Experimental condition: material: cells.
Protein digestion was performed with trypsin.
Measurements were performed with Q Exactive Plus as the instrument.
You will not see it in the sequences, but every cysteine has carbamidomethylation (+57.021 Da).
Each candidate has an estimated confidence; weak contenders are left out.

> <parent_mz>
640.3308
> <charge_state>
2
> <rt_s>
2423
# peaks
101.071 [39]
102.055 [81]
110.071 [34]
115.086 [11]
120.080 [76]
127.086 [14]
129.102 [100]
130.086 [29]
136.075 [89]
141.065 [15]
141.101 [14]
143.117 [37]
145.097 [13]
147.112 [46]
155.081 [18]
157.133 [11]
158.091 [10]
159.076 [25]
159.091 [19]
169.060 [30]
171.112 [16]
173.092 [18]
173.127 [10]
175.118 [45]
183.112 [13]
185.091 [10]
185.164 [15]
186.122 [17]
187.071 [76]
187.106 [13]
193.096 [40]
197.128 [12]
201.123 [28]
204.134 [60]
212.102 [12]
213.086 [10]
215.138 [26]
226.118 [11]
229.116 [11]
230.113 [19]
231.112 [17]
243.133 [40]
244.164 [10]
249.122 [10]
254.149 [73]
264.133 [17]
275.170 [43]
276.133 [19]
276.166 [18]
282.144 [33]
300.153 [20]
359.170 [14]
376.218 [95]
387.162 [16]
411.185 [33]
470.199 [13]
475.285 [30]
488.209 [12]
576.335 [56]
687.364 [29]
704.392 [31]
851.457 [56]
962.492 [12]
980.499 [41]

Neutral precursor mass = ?
In daltons, 1278.647, from (m/z − 1.00728) × 2.

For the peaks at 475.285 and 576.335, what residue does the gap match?
The peaks are 101.050 apart, matching threonine (T) with residue mass 101.048.

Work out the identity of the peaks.
147.112 [y1], 204.134 [y2], 275.170 [y3], 376.218 [y4], 475.285 [y5], 576.335 [y6], 704.392 [y7], 851.457 [y8], 980.499 [y9], 187.071 [b2], 300.153 [b3], 129.102 [y1-H2O], 130.086 [y1-NH3], 186.122 [y2-H2O], 187.106 [y2-NH3], 687.364 [y7-NH3], 962.492 [y9-H2O], 169.060 [b2-H2O], 282.144 [b3-H2O], 411.185 [b4-H2O], 102.055 [a1], 159.076 [a2], 143.117 [int GI-CO], 145.097 [int TA-CO], 155.081 [int TA-H2O], 171.112 [int GI], 173.092 [int TA], 173.127 [int TV-CO], 183.112 [int TV-H2O], 201.123 [int TV], 212.102 [int QT-H2O], 215.138 [int IE-CO], 230.113 [int QT], 243.133 [int IE], 276.133 [int FQ], 101.071 [imm. Q], 120.080 [imm. F]

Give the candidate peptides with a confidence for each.
EGIEFQTVTAGK
How sure: confident, 99%
Other candidates: none found

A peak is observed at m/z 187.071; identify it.
mz=187.071; ion=b2; description=the first 2 residues (EG), charge 1+